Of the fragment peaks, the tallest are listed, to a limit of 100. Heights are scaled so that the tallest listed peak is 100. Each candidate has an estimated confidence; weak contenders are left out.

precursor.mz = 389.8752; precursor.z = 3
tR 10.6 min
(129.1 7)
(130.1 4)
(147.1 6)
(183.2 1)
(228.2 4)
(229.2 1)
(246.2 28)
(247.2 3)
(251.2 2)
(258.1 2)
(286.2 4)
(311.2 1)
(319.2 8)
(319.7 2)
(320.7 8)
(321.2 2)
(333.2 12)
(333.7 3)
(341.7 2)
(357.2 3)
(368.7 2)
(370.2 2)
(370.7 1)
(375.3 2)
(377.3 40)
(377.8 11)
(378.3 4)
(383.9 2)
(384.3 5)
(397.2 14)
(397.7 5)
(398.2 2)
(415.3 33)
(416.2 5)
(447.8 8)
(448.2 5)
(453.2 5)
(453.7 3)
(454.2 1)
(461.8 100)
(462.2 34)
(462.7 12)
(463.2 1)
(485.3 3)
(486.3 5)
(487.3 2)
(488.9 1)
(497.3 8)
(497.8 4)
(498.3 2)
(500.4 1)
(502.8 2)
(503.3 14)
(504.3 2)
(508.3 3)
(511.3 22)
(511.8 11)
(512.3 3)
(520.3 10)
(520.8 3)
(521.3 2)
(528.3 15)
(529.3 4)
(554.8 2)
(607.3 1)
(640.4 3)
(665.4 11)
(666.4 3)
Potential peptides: {"REEIHQEVK": "secure"}
Molecular formula: C49H82N16O17; Theoretical neutral mass: 1166.6044 Da; Precursor error: -0.5 ppm; Intensity explained: 63%; Bond coverage: 6 of 8; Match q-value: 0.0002; Protein match: L-lactate dehydrogenase 2 (ldh2, P0CW93); Residues: 216-224
Fragment assignments: {"y1": 147.1, "y2": 246.2, "y4": 503.3, "y5": 640.4, "y5++": 320.7, "y6++": 377.3, "b2": 286.2, "b3": 415.3, "b4": 528.3, "b5": 665.4, "b5++": 333.2, "b7++": 461.8, "y2-H2O": 228.2, "y3-H2O": 357.2, "y8-H2O++": 497.3, "b6++ or b3-H2O": 397.2, "b8++ or b4-NH3": 511.3, "b3 M+1": 416.2, "y4 M+1": 504.3, "b4 M+1": 529.3, "b5 M+1": 666.4}

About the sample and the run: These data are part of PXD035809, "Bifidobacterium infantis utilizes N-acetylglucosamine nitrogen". The study's record names Bifidobacterium longum subsp. infantis and Bifidobacterium longum subsp. infantis ATCC 15697 = JCM 1222 = DSM 20088. The protease here was trypsin. Acquisition was done on Orbitrap Fusion. Expect fragment mass errors of up to 0.5 m/z.